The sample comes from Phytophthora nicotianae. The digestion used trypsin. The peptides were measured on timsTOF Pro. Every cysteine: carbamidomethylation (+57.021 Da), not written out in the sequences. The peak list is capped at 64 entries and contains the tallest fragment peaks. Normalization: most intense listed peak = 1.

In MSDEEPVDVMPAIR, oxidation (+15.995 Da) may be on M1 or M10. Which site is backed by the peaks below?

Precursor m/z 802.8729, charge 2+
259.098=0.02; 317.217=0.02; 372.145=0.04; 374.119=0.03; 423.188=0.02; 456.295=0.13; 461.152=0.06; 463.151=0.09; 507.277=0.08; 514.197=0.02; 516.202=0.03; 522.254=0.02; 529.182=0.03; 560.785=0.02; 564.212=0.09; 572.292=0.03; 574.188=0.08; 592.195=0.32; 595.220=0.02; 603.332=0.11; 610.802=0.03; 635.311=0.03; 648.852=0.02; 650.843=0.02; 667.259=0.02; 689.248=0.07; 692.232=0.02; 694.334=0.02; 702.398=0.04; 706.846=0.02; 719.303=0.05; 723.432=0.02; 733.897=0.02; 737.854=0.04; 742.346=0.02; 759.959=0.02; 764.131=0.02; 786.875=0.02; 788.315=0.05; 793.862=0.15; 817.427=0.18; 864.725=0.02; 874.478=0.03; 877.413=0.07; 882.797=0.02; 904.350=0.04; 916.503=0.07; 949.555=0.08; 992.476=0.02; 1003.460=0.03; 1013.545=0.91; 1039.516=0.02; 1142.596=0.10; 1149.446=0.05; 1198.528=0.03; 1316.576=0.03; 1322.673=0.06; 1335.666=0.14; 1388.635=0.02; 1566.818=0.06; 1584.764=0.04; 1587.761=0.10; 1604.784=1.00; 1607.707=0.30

Assigned site M10: MSDEEPVDVM(ox)PAIR. Localization to M10 is in line with b5 at 592.195, y7 at 817.427 and y9 at 1013.545; localization to M1 is not.

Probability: 99%
Fragment matches:
y9: 1013.545
b5: 592.195
y7: 817.427
precursor-18(2+): 793.862
y4: 456.295
y5: 603.332
y10: 1142.596
b4: 463.151
y9(2+): 507.277
b5-18: 574.188
y9-64: 949.555
y8: 916.503
b6: 689.248
int. SDEE: 461.152
y12-64: 1322.673
b10: 1149.446
b7: 788.315
y6: 702.398
int. DEE: 374.119